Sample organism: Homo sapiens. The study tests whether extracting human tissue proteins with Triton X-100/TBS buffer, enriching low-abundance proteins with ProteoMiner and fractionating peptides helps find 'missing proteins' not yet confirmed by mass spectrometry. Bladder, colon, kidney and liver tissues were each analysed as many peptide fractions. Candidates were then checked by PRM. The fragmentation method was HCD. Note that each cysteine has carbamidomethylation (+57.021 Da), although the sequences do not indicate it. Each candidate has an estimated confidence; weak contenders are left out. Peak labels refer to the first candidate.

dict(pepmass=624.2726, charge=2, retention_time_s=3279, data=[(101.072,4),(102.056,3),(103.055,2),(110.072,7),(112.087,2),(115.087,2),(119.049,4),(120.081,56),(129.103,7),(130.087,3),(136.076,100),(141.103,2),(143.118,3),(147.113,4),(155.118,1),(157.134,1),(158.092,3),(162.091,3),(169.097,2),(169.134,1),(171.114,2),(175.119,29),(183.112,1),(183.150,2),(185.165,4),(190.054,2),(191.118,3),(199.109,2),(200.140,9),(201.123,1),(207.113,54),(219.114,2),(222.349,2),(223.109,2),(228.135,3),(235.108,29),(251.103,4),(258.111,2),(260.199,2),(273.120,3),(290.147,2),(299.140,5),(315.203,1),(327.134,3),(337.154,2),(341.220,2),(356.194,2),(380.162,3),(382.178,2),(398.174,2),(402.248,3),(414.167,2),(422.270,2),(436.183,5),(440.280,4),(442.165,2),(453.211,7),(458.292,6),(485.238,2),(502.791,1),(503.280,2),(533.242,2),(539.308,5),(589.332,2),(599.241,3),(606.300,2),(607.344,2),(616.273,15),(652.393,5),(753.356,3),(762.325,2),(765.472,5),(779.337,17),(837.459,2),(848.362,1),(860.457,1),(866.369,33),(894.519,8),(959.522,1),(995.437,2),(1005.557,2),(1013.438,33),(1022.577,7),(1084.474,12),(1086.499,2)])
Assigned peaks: 175.119 (y(1)), 290.147 (y(2)), 453.211 (y(3)), 616.273 (y(4)), 779.337 (y(5)), 866.369 (y(6)), 1013.438 (y(7)), 1084.474 (y(8)), 235.108 (b(2)), 382.178 (b(3)), 158.092 (y(1)-NH3), 273.120 (y(2)-NH3), 436.183 (y(3)-NH3), 848.362 (y(6)-H2O), 207.113 (a(2)), 191.118 (int AF-CO), 219.114 (int AF), 223.109 (int SY-CO), 251.103 (int SY), 299.140 (int YY-CO), 327.134 (int YY), 380.162 (int FSY-H2O), 398.174 (int FSY), 414.167 (int SYY), 442.165 (int YYD), 112.087 (R-NH3 immonium), 120.081 (F immonium), 136.076 (Y immonium)
Sequences that fit:
* YAFSYYYDR: confident, 99%
Elemental formula: C61H74N12O17
Theoretical neutral mass: 1246.5295 Da
Bonds covered: 8 of 8
Protein: Nucleoside diphosphate phosphatase ENTPD5 (ENTPD5, O75356)
Measured neutral mass: 1246.531 Da
Stretches of unproven order: none